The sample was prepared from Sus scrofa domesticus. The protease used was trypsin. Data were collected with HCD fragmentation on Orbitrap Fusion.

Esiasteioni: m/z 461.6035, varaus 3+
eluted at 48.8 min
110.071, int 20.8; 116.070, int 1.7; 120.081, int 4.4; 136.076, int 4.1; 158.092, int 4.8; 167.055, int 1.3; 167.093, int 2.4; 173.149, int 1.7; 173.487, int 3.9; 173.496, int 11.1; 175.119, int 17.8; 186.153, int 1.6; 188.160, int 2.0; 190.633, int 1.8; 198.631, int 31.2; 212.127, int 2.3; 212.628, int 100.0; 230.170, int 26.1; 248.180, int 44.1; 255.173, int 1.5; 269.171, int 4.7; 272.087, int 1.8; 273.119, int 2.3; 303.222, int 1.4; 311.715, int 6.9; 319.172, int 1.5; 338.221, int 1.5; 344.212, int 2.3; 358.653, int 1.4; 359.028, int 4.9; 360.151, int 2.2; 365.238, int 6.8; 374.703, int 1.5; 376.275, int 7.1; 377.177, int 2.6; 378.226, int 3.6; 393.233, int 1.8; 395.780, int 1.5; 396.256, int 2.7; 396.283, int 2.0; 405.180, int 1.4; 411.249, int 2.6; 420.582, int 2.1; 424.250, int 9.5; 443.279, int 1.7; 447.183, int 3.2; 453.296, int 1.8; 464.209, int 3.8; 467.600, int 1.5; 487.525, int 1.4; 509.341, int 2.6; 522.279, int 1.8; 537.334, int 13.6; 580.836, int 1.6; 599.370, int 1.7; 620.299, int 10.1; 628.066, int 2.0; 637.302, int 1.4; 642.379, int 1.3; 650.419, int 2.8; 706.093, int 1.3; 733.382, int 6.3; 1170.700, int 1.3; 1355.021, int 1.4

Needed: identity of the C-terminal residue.
Arginine [R].

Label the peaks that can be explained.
{"175.119": "y1", "377.177": "y3", "464.209": "y4", "620.299": "y6", "733.382": "y7", "424.250": "b1", "212.628": "b1++", "537.334": "b2", "269.171": "b2++", "650.419": "b3", "158.092": "y1-NH3", "273.119": "y2-NH3", "360.151": "y3-NH3", "447.183": "y4-NH3", "396.256": "a1", "509.341": "a2", "110.071": "immonium H", "230.170": "tag ion"}

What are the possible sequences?
(tmt)-H(cam)LIIGVSSDR 90%

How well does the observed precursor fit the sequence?
theoretical_mz=461.6033; error=+0.4 ppm.

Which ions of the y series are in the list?
y1, y3, y4, y6 and y7.